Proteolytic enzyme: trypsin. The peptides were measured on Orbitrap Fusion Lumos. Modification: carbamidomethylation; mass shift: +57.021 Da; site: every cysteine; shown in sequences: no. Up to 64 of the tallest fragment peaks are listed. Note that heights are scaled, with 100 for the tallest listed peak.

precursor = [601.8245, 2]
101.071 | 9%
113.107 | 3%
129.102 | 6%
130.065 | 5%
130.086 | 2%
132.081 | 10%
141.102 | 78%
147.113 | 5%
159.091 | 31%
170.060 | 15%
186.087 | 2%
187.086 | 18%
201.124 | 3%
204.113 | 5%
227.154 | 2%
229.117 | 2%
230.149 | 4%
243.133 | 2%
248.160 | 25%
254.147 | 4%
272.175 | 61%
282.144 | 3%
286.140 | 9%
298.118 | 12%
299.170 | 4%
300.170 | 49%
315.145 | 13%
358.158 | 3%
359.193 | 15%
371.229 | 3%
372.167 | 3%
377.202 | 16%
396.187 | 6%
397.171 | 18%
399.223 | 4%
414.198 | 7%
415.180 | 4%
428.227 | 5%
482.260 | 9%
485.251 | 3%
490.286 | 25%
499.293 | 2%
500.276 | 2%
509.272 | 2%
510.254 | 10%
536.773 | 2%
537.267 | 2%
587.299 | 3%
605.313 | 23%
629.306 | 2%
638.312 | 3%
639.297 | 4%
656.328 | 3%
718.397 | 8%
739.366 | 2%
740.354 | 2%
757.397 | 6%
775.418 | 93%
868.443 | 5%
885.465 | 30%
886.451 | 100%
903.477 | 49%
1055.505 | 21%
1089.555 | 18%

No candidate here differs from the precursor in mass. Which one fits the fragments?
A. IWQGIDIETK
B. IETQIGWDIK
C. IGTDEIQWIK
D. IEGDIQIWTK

A, which is IWQGIDIETK.

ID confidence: secure, 99%
Peak annotations:
101.071,Imm-Q
129.102,y1-H2O+
130.086,y1-NH3+
147.113,y1+
159.091,Imm-W
186.087,QG internal
201.124,ID-CO internal
229.117,ID internal
230.149,y2-H2O+
243.133,IE internal
248.160,y2+
272.175,a2+
286.140,GID internal
299.170,QGI internal
300.170,b2+
315.145,WQ internal
358.158,DIE internal
359.193,y3-H2O+
372.167,WQG internal
377.202,y3+
399.223,GIDI internal
414.198,QGID internal
428.227,b3+
485.251,b4+
490.286,y4+
536.773,y9-NH3++
587.299,y5-H2O+
605.313,y5+
718.397,y6+
775.418,y7+
885.465,y8-H2O+
886.451,y8-NH3+
903.477,y8+
1089.555,y9+